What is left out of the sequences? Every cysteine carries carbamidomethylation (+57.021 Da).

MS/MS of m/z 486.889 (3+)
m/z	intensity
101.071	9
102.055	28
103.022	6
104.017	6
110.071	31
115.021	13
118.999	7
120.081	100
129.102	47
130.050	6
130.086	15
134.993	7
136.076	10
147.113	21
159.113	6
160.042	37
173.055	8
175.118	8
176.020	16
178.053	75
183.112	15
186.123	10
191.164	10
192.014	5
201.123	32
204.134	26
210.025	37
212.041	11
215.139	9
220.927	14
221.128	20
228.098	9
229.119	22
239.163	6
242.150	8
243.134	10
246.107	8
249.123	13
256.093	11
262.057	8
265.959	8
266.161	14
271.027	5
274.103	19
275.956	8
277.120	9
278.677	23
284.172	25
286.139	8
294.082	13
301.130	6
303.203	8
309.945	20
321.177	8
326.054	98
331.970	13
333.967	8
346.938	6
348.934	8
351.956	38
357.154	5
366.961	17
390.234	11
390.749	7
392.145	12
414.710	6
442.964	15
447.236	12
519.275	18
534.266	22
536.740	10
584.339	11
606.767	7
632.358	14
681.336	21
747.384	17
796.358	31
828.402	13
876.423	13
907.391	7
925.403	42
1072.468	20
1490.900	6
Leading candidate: IDGTFEDFSYHK
Estimated probability: 99%
Modifications: none; Molecular formula: C67H91N15O22; Intensity explained: 38%; Bonds covered: 9 of 11; Order not shown by the fragments: I1-D2, F5-E6
Assignments: 102.055 (Imm-E), 110.071 (Imm-H), 120.081 (Imm-F), 129.102 (y1-18), 130.086 (y1-17), 136.076 (Imm-Y), 147.113 (y1), 201.123 (a2), 229.119 (b2), 256.093 (int DGT-18), 266.161 (y2-18), 274.103 (int DGT), 284.172 (y2), 286.139 (b3), 392.145 (int FED), 447.236 (y3), 536.740 (y8^2+), 606.767 (y10-18^2+), 681.336 (y5), 796.358 (y6), 907.391 (b8-18), 925.403 (b8), 1072.468 (y8)
Further peaks fit a co-eluting peptide: LGKDAVEDLESVGK, 3+, precursor 487.26. Ions: 204.134 (y2), 303.203 (y3), 390.234 (y4), 519.275 (y5), 584.339 (b6), 632.358 (y6), 747.384 (y7)

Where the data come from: This sample is of Arabidopsis thaliana origin. Sample details: material: flowers, immunoprecipitated. The proteins underwent trypsin digestion. The measurements were made on Q Exactive.